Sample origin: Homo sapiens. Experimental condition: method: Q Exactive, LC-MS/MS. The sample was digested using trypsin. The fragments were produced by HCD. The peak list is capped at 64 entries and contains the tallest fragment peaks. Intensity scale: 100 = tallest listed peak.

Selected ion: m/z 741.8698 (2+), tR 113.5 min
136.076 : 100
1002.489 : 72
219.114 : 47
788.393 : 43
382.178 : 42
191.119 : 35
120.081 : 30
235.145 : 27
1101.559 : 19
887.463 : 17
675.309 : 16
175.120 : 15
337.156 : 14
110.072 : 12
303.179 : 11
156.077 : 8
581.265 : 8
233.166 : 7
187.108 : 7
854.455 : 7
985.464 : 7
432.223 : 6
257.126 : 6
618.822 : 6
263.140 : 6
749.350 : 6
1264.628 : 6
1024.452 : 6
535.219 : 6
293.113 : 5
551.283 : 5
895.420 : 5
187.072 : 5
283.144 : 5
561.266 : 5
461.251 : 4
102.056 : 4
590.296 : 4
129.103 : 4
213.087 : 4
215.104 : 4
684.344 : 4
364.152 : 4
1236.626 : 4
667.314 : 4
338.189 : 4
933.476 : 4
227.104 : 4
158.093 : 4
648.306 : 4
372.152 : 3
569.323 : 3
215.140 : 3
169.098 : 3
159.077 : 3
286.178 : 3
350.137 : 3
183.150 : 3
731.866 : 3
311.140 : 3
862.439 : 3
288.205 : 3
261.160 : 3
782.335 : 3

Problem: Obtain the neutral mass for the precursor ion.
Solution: By the relation M = (m/z − 1.00728) × 2, M is 1481.725 Da.

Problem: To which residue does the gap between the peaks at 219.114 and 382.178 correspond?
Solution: The separation is 163.064, consistent with tyrosine (Y) at residue mass 163.063.

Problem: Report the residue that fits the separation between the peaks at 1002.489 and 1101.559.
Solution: The separation is 99.070, consistent with valine (V) at residue mass 99.068.

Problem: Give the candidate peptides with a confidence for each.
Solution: AFYVN(+0.98)VLNEEQR - very high

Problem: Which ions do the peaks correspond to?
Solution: immonium E = 102.06, immonium F = 120.08, immonium Y = 136.08, y1-NH3 = 158.09, y1 = 175.12, internal VN(+0.98)-CO = 187.11, a2 = 191.12, internal VN(+0.98) = 215.10, b2 = 219.11, internal YV-CO = 235.15, internal YV = 263.14, internal FY-CO = 283.14, y2 = 303.18, internal FY = 311.14, b3 = 382.18, y3 = 432.22, y9²⁺ = 551.28, y4 = 561.27, y5 = 675.31, y6 = 788.39, y7 = 887.46, y8-NH3 = 985.46, y8 = 1002.49, y9 = 1101.56, y10 = 1264.63

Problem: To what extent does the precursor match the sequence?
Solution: The calculated m/z comes out at 741.8648, for an error of +6.7 ppm.

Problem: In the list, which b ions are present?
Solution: b2 and b3.

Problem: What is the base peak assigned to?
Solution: m/z 136.076 is assigned as immonium Y, that is, the immonium ion of tyrosine.